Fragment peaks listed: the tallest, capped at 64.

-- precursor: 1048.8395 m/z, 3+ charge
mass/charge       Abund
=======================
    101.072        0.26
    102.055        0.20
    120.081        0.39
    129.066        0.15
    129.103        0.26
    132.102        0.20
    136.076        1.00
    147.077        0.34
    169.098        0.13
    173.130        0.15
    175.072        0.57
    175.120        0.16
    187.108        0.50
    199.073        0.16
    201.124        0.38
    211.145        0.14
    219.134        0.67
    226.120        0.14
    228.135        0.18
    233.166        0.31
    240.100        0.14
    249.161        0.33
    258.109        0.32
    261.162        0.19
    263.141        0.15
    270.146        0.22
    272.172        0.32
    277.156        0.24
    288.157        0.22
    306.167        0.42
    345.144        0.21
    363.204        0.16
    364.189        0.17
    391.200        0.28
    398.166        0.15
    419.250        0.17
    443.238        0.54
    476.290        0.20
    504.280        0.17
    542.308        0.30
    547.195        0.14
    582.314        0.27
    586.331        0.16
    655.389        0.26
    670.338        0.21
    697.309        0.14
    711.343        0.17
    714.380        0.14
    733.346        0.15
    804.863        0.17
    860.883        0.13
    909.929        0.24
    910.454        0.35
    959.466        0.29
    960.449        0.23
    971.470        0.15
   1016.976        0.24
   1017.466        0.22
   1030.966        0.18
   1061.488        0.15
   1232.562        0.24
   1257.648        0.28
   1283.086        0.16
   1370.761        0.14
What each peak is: 101.072 -> imm(Q); 102.055 -> imm(E); 120.081 -> imm(F); 132.102 -> y1; 136.076 -> imm(Y); 201.124 -> y2-H2O; 219.134 -> y2; 233.166 -> a2; 261.162 -> b2; 288.157 -> y3-H2O; 306.167 -> y3; 364.189 -> YIS internal; 391.200 -> QVY internal; 419.250 -> y4; 476.290 -> a5; 504.280 -> b5; 582.314 -> y5; 804.863 -> b19 2+; 909.929 -> b21 2+; 959.466 -> b22 2+; 1016.976 -> b23 2+; 1232.562 -> b27 2+
First choice: IFSGVGGGGGGMGGPHPDAPLVDSSEQVYISSL
Confidence in the match: probable, 90%
Modified residues: none; Molecular formula: C137H210N36O47S; Theoretical neutral mass: 3143.4870 Da; Precursor mass error: +3.1 ppm; Observed mass: 3143.497 Da; Termini: one end was not made by the enzyme; Order not fixed by the main ion series: I1-F2, S3-V5, G6-A19, P20-L21, S24-Q27

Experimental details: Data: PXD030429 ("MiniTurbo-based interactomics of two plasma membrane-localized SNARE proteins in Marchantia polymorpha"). Material from Marchantia polymorpha was analysed. Proteolysis: trypsin. Fragmentation by HCD; spectra measured on Q Exactive.